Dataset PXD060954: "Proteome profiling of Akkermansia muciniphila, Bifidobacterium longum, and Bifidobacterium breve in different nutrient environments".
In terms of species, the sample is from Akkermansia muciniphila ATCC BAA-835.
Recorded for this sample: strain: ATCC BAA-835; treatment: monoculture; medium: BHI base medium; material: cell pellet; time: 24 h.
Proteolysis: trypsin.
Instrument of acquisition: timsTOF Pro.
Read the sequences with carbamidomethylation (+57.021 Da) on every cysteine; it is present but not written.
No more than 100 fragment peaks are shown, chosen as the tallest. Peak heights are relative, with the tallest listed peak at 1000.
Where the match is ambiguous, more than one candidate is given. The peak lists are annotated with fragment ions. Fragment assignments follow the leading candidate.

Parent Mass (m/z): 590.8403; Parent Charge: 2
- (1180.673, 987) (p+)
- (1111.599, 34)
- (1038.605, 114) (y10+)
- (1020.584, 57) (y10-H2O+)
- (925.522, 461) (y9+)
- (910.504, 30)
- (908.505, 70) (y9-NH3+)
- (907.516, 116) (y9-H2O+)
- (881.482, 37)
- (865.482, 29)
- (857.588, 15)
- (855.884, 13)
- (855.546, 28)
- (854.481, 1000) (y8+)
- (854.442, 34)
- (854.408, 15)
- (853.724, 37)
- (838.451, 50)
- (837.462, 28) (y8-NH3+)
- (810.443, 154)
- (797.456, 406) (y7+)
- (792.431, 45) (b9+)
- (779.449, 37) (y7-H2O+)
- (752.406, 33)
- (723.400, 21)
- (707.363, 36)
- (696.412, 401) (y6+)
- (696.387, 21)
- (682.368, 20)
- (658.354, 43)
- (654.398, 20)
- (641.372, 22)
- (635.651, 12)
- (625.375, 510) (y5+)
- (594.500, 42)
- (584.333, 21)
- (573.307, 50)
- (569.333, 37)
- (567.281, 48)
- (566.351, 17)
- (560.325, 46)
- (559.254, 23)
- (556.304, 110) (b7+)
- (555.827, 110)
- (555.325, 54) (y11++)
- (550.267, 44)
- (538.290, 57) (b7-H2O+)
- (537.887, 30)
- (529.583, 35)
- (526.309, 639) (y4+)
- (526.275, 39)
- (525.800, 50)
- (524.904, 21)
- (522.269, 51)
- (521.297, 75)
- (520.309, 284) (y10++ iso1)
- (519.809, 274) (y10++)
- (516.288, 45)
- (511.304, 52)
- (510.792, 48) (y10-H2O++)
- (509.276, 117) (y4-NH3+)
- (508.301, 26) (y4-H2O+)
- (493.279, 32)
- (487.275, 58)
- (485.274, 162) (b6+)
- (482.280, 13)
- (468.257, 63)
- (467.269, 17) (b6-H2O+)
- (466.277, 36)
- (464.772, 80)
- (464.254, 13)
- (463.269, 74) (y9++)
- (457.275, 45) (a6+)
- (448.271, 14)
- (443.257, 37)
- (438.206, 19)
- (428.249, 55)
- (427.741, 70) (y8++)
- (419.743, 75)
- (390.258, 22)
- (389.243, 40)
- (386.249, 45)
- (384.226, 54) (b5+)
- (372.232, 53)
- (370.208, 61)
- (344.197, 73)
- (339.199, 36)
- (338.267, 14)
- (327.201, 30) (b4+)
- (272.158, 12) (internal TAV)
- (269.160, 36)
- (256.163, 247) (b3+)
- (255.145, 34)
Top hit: AALAGTAVHTLR
Confidence: 99%
Mods: none
Chemical formula: C51H89N17O15
Taxon: Akkermansia muciniphila
Observed mass: 1179.666 Da
Residues the ladder does not order: T10-R12